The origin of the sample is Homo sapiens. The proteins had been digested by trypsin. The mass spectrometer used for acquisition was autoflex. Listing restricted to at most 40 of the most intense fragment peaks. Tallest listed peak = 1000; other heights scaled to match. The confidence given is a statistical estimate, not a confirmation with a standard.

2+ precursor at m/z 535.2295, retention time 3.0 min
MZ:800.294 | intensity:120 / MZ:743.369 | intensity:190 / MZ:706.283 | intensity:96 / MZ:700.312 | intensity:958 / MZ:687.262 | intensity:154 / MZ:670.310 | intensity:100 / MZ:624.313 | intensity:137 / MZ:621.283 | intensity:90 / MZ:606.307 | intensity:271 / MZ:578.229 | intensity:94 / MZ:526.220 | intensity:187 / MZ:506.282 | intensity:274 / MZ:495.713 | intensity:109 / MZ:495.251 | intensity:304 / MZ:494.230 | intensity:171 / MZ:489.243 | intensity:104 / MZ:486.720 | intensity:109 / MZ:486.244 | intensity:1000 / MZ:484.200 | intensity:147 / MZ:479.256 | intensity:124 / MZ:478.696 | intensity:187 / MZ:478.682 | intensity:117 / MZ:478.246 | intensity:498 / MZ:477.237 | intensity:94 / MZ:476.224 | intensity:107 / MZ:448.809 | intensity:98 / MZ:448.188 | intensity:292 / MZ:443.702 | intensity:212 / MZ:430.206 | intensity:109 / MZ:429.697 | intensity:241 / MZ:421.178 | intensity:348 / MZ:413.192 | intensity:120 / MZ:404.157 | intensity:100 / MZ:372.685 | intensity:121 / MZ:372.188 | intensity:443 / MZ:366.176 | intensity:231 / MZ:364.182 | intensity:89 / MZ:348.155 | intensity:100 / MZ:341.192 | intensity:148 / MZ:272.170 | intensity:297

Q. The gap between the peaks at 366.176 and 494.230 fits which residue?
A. Spacing 128.054 -> glutamine (Q), residue mass 128.059.

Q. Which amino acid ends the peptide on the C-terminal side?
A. Arginine, i.e. R.

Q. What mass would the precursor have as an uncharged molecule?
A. In daltons, 1068.444, from (m/z − 1.00728) × 2.

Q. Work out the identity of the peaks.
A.
y2	272.170
y3-H3PO4	341.192
b3	366.176
y6-H3PO4++	372.188
y6++	421.178
y7-H3PO4++	429.697
b4-H2O	476.224
y4-H3PO4	478.246
y7++	478.696
precursor-H3PO4++	486.244
b4	494.230
precursor-H2O++	526.220
y5-H3PO4	606.307
y5-NH3	687.262
b6-H3PO4	700.312
y6-H3PO4	743.369

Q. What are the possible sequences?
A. LDHQHS(ph)PR (confidence 0.99)

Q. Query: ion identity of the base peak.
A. Assignment for m/z 486.244: precursor-H3PO4++, i.e. the whole peptide after loss of phosphoric acid.